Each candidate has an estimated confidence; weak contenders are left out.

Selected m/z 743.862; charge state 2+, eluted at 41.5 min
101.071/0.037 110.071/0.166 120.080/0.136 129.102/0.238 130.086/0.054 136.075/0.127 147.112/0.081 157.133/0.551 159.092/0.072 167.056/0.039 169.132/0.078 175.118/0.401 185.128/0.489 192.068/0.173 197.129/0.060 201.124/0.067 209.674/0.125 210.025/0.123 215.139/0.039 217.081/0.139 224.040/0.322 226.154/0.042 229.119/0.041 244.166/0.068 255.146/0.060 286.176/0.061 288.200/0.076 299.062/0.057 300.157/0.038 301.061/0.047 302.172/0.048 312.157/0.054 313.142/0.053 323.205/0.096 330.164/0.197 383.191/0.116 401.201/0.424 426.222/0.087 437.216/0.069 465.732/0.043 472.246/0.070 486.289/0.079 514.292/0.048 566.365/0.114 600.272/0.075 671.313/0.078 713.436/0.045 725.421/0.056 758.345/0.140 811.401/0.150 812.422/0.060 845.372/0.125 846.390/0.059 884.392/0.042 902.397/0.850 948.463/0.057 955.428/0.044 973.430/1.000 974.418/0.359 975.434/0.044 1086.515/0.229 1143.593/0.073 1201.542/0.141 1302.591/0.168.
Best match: AITDIAGSSAYFDR 50%; else ALTDIAGSSAYFDR 50%
Leucine and isoleucine cannot be told apart here.
Precursor neutral mass: 1485.709 Da
Assigned peaks, assuming the first: 120.080 (immonium F) | 136.075 (immonium Y) | 157.133 (a2) | 175.118 (y1) | 185.128 (b2) | 197.129 (internal IT-H2O) | 201.124 (internal DI-CO) | 215.139 (internal IT) | 217.081 (internal TD) | 229.119 (internal DI) | 286.176 (b3) | 300.157 (internal DIA) | 330.164 (internal ITD) | 383.191 (b4-H2O) | 401.201 (b4) | 437.216 (y3) | 600.272 (y4) | 671.313 (y5) | 758.345 (y6) | 845.372 (y7) | 884.392 (y8-H2O) | 902.397 (y8) | 955.428 (y9-H2O) | 973.430 (y9) | 1086.515 (y10) | 1201.542 (y11) | 1302.591 (y12)

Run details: The digesting enzyme was trypsin. Spectra from Q Exactive HF.